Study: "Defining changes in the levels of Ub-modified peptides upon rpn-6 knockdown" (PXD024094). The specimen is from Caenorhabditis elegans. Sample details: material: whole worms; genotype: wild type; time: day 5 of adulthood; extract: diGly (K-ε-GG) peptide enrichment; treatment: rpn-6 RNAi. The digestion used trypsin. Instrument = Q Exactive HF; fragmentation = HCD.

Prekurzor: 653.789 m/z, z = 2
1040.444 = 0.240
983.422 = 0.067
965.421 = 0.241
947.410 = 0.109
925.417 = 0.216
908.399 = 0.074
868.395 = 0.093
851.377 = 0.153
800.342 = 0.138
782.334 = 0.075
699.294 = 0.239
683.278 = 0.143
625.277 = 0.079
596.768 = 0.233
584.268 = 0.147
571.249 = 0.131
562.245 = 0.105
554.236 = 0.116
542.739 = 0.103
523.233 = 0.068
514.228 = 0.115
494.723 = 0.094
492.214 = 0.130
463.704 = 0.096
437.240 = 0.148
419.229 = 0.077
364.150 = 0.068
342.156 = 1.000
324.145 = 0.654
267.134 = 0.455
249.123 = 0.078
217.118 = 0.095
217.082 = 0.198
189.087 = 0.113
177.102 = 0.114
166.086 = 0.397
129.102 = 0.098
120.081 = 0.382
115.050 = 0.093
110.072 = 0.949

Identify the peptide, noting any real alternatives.
GFHPDEK(gg)DTF
Match probability: 99%

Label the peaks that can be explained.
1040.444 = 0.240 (b8)
983.422 = 0.067 (n/a)
965.421 = 0.241 (y7)
947.410 = 0.109 (y7-H2O)
925.417 = 0.216 (b7)
908.399 = 0.074 (n/a)
868.395 = 0.093 (n/a)
851.377 = 0.153 (n/a)
800.342 = 0.138 (internal PDEK(gg)DT)
782.334 = 0.075 (n/a)
699.294 = 0.239 (internal PDEK(gg)D)
683.278 = 0.143 (b6)
625.277 = 0.079 (y9²⁺)
596.768 = 0.233 (n/a)
584.268 = 0.147 (internal PDEK(gg))
571.249 = 0.131 (b9²⁺)
562.245 = 0.105 (b9-H2O²⁺)
554.236 = 0.116 (b5)
542.739 = 0.103 (y8-H2O²⁺)
523.233 = 0.068 (n/a)
514.228 = 0.115 (n/a)
494.723 = 0.094 (n/a)
492.214 = 0.130 (n/a)
463.704 = 0.096 (n/a)
437.240 = 0.148 (n/a)
419.229 = 0.077 (n/a)
364.150 = 0.068 (y3-H2O)
342.156 = 1.000 (b3)
324.145 = 0.654 (b3-H2O)
267.134 = 0.455 (y2)
249.123 = 0.078 (y2-H2O)
217.118 = 0.095 (n/a)
217.082 = 0.198 (internal DT)
189.087 = 0.113 (internal DT-CO)
177.102 = 0.114 (a2)
166.086 = 0.397 (y1)
129.102 = 0.098 (n/a)
120.081 = 0.382 (immonium F)
115.050 = 0.093 (n/a)
110.072 = 0.949 (immonium H)

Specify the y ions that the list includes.
y1, y2, y7 and y9.

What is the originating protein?
Peptide transporter family 1 (pept-1, Q21219), residues 822 to 831.

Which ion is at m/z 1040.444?
The identity of the m/z 1040.444 peak is b8: the first 8 residues (GFHPDEKD), charge 1+.